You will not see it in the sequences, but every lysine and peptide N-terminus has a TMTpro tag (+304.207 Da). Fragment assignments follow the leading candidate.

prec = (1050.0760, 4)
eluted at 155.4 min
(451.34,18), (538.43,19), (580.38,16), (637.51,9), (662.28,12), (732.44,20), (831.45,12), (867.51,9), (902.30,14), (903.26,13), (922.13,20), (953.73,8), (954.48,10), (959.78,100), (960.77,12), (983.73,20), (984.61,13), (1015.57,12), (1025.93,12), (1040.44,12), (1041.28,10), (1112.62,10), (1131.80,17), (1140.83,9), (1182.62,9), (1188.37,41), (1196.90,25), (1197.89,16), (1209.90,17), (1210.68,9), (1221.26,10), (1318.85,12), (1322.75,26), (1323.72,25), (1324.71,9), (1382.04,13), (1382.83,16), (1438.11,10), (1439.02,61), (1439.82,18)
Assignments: {"y1 +K": 451.34, "y2 +S": 538.43, "y3 +V": 637.51, "y7": 1112.62, "y9 +PI": 1322.75, "b14++": 902.30, "b16++ +YL": 1040.44, "b19++ +SLL": 1196.90, "b22++ +NQQ": 1382.04, "y6 or b15++": 983.73, "y9 iso1": 1323.72}
Candidates:
  GEGILITSHGELQYYLSLLNQQLPIESQMVSK	90%
PTMs: only the fixed ones; Elemental formula: C176[13C]14H308N42[15N]4O57S; Monoisotopic mass: 4196.2688 Da; Bond coverage: 9 of 31; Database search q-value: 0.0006; Order taken from the database: G1-Y14, Y15-L16, S17-L19, N20-Q22, P24-I25, E26-M29

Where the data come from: The sample comes from Homo sapiens. Cleaved with trypsin. The spectra come from Orbitrap Fusion Lumos, and fragmentation was by CID. The fragment scans are low resolution (about ±0.5 m/z).